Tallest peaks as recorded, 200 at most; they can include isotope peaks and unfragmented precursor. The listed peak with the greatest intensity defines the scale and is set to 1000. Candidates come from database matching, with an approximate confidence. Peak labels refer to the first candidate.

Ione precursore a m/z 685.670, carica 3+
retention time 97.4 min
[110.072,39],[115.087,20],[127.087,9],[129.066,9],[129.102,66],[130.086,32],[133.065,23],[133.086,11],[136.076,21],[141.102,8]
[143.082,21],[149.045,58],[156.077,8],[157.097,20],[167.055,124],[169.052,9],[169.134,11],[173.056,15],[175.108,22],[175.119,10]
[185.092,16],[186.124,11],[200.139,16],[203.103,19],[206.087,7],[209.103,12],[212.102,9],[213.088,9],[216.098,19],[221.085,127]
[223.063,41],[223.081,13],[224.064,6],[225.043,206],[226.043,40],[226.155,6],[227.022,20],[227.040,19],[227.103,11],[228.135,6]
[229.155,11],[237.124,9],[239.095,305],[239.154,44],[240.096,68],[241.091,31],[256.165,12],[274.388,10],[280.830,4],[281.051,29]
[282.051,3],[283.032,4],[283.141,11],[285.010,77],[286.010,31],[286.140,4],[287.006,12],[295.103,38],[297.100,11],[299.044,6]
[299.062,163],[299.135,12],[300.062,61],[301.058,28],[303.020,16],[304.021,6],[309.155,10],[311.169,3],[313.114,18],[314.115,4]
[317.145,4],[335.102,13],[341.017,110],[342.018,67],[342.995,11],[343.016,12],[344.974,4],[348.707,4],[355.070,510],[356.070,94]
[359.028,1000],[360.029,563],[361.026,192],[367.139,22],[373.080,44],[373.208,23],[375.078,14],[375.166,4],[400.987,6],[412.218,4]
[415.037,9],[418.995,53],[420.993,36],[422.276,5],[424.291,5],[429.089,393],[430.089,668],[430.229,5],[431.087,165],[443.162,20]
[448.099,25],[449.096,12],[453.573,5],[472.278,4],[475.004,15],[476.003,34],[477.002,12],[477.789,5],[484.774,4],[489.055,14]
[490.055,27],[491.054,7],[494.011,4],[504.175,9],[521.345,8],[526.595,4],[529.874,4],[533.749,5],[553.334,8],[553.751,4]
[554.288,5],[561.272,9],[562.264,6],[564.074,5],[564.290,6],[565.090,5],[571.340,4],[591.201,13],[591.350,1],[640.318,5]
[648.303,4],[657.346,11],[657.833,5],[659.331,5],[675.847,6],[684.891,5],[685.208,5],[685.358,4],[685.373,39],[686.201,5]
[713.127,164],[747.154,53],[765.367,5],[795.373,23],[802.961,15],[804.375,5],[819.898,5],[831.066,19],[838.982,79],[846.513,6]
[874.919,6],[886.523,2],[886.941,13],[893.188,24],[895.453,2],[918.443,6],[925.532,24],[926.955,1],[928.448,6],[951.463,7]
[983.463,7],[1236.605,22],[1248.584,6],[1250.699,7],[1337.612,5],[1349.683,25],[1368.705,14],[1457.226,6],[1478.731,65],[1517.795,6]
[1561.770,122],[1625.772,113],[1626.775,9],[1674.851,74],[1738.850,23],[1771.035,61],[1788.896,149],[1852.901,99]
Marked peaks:
* 175.119 = y1
* 561.272 = y5
* 648.303 = y6
* 795.373 = y7
* 562.264 = y10++
* 1236.605 = y11
* 1349.683 = y12
* 1478.731 = y13
* 1625.772 = y14
* 1738.850 = y15
* 1852.901 = y16
* 926.955 = y16++
* 203.103 = b2
* 317.145 = b3
* 430.229 = b4
* 553.751 = y10-NH3++
* 1561.770 = y14-CH4SO
* 804.375 = y14-H2O++
* 1674.851 = y15-CH4SO
* 1788.896 = y16-CH4SO
* 918.443 = y16-NH3++
* 185.092 = b2-H2O
* 299.135 = b3-H2O
* 412.218 = b4-H2O
* 874.919 = b16-H2O++
* 175.108 = a2
* 1626.775 = y14 iso1
Candidate sequences:
1. TTNIM(+15.99)EILRGDFSSANNR (prob. 0.90)
Modifications: oxidation on M5
Chemical formula: C84H139N27O31S
Monoisotopic mass: 2053.9851 Da
Matched intensity: 11%
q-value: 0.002
Protein: Fibrinogen alpha chain (FGA, P02671)
Residues: 106-123
Organism: Homo sapiens
Neutral mass: 2053.988 Da

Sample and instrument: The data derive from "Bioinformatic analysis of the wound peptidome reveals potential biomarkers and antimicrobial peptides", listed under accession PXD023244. The material is from Homo sapiens. Recorded for this sample: material: wound fluid; method: Q Exactive HF-X, label free, data-dependent acquisition. Prep note: protease digestion skipped.